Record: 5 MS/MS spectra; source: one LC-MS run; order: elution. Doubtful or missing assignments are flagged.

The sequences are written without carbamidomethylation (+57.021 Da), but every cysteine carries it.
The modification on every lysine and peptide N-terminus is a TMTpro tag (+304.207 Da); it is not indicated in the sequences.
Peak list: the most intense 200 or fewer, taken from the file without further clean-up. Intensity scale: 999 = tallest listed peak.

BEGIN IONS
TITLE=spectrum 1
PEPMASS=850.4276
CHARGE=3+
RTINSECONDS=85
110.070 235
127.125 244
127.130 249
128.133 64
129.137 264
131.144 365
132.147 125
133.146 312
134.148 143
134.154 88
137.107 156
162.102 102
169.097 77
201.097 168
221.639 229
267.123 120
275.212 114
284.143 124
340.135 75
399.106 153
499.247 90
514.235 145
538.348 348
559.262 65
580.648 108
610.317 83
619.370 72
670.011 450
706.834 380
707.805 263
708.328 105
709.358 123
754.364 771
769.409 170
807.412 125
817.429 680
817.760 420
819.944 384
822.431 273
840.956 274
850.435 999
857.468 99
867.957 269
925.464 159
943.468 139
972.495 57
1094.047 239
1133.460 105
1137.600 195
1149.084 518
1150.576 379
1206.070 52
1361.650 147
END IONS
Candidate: unassigned
Observed mass: 2548.261 Da

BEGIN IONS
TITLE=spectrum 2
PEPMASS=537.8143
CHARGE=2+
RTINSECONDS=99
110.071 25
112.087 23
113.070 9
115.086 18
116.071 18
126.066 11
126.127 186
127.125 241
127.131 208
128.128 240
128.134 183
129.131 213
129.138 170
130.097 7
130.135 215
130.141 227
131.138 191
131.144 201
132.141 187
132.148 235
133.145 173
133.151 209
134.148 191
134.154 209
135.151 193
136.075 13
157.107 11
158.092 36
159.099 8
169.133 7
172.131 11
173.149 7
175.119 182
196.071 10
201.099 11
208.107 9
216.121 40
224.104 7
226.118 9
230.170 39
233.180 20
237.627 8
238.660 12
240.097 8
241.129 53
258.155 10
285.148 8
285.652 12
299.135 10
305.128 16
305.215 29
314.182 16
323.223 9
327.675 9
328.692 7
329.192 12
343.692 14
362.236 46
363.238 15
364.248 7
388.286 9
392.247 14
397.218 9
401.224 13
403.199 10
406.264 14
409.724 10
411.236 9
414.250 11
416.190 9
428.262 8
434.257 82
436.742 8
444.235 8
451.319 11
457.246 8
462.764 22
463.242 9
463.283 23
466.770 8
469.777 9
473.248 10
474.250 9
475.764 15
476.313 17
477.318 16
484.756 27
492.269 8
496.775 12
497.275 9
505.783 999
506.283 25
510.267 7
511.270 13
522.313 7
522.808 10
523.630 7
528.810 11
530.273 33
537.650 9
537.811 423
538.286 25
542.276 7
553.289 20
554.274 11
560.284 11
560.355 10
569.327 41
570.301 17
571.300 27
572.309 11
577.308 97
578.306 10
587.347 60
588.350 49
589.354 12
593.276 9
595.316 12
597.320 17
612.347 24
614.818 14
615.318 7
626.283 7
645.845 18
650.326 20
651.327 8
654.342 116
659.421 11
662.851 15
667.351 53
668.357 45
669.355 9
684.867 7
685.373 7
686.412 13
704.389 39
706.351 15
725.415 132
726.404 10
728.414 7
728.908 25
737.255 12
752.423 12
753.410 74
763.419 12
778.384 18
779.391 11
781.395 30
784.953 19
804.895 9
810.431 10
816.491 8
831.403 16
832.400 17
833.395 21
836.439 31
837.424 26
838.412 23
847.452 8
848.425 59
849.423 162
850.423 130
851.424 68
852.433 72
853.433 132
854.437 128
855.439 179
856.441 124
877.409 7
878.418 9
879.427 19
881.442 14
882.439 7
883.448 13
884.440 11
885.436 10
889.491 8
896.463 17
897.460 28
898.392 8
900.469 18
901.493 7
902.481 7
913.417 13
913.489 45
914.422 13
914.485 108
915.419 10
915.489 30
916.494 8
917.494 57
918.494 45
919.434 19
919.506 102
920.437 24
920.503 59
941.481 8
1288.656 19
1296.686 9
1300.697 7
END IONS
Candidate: SAPSGPVR, fair, 70%
Observed mass: 1073.614 Da
Peak assignments:
  112.087 immonium R-NH3
  126.127 reporter ion
  127.125 reporter ion
  127.131 reporter ion
  128.128 reporter ion
  128.134 reporter ion
  129.131 reporter ion
  129.138 reporter ion
  130.135 reporter ion
  130.141 reporter ion
  131.138 reporter ion
  131.144 reporter ion
  132.141 reporter ion
  132.148 reporter ion
  133.145 reporter ion
  133.151 reporter ion
  134.148 reporter ion
  134.154 reporter ion
  135.151 reporter ion
  157.107 y1-H2O
  158.092 y1-NH3
  175.119 y1
  305.215 whole tag
  364.248 a1
  392.247 b1
  411.236 y4-NH3
  428.262 y4
  463.283 b2
  528.810 parent-H2O++
  537.811 parent++
  595.316 y6-NH3
  612.347 y6
  704.389 b5

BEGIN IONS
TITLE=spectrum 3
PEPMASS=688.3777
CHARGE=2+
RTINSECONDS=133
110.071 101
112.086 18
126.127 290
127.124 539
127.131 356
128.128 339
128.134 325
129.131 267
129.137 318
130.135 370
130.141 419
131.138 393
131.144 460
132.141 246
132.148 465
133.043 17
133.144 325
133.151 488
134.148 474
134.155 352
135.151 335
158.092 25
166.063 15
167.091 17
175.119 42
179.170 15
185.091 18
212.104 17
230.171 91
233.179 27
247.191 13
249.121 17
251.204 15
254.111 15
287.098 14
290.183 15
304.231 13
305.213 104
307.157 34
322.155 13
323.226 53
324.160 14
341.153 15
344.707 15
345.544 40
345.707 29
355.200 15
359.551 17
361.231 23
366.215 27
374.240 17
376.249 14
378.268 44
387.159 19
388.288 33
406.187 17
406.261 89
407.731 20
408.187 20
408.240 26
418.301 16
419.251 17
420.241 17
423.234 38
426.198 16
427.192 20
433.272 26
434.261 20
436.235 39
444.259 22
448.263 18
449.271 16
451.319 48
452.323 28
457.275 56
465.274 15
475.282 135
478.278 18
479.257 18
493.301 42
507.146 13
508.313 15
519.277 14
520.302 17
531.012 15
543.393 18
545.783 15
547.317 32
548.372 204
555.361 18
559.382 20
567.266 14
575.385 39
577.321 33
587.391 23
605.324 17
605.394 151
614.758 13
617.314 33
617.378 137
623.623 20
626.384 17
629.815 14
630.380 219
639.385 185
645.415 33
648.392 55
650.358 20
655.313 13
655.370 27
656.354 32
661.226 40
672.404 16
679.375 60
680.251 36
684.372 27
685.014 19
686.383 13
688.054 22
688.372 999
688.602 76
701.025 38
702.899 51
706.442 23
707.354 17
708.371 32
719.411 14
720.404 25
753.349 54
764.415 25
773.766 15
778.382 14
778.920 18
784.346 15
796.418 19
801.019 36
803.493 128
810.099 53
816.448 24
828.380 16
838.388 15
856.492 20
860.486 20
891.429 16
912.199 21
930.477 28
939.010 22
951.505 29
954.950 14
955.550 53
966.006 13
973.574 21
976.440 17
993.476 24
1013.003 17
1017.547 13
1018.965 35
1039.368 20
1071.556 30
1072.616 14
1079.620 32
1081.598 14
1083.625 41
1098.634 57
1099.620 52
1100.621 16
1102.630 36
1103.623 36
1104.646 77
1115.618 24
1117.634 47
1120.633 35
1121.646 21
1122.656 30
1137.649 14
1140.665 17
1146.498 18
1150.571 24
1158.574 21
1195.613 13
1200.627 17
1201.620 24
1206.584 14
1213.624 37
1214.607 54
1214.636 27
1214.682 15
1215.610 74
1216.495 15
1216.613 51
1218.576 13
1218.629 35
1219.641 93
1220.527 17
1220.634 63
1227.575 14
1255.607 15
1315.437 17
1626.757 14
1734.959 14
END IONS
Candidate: TS[+79.9663]PTGPK, good, 90%
Theoretical neutral mass: 1374.7405 Da | Precursor mass error: +0.2 ppm | Backbone bonds with an ion: 6 of 6 | From protein: Microtubule-associated protein RP/EB family member 3 (MAPRE3, Q9UPY8) | Position in protein: 161-167 | Observed mass: 1374.741 Da
Peak assignments:
  126.127 reporter ion
  127.124 reporter ion
  127.131 reporter ion
  128.128 reporter ion
  128.134 reporter ion
  129.131 reporter ion
  129.137 reporter ion
  130.135 reporter ion
  130.141 reporter ion
  131.138 reporter ion
  131.144 reporter ion
  132.141 reporter ion
  132.148 reporter ion
  133.144 reporter ion
  133.151 reporter ion
  134.148 reporter ion
  134.155 reporter ion
  135.151 reporter ion
  305.213 whole tag
  378.268 a1
  406.261 b1
  451.319 y1
  452.323 y1 isotope
  475.282 b2-H3PO4
  548.372 y2
  605.394 y3
  639.385 parent-H3PO4++
  679.375 parent-H2O++
  688.372 parent++
  706.442 y4
  753.349 b4-H2O
  803.493 y5
  828.380 b5

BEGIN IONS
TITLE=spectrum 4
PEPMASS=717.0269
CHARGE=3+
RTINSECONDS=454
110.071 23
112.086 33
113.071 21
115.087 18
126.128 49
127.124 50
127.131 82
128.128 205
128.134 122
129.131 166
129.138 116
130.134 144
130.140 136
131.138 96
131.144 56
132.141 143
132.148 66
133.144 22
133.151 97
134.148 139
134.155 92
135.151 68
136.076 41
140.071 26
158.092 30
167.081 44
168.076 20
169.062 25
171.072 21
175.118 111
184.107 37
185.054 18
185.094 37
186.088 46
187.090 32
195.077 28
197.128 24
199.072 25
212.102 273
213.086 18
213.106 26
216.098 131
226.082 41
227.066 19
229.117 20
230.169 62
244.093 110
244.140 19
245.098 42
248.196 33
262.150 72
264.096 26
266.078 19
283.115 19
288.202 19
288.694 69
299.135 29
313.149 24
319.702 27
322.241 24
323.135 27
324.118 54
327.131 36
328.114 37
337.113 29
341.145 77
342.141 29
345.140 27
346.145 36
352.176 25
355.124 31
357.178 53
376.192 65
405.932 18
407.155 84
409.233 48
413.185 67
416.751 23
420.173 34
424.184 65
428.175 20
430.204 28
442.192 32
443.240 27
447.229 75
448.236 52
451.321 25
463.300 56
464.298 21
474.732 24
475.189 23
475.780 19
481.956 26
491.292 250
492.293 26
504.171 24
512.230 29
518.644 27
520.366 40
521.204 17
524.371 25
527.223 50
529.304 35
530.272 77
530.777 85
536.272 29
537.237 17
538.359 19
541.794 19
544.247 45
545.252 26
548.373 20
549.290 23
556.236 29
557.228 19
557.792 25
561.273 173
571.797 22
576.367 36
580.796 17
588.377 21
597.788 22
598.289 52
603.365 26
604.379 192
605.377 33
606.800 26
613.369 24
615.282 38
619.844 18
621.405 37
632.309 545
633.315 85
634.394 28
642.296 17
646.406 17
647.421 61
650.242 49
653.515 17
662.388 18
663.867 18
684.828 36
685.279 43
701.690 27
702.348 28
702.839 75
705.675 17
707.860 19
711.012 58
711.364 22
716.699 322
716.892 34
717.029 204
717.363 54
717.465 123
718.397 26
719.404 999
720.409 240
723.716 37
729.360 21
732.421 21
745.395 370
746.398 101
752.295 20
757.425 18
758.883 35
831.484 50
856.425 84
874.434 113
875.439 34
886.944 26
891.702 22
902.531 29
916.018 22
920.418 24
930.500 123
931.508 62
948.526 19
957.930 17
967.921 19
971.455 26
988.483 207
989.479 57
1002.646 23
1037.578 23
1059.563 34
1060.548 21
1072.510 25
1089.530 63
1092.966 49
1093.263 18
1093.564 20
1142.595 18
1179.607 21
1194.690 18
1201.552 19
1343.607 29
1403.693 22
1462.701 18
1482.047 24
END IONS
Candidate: no confident match
Observed mass: 2148.059 Da

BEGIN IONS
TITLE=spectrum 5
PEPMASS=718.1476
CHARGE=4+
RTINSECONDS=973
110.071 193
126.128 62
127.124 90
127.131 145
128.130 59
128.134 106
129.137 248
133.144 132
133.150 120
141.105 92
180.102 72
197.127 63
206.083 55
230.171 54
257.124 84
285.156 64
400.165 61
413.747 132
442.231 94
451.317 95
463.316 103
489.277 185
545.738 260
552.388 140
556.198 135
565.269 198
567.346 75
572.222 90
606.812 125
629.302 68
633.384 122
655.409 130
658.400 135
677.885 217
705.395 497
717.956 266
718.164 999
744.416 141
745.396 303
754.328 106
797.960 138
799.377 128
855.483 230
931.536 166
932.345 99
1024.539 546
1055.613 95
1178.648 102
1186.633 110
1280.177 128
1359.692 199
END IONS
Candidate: unidentified
Observed mass: 2868.561 Da

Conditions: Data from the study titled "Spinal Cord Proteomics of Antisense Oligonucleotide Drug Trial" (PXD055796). Sample: Homo sapiens. Recorded for this sample: run type: fraction series; material: spinal cord tissue; extract: high-pH reversed-phase peptide fraction; fraction: 62. Peptides were produced with trypsin as the protease. MS/MS on Orbitrap Astral, fragmentation by HCD.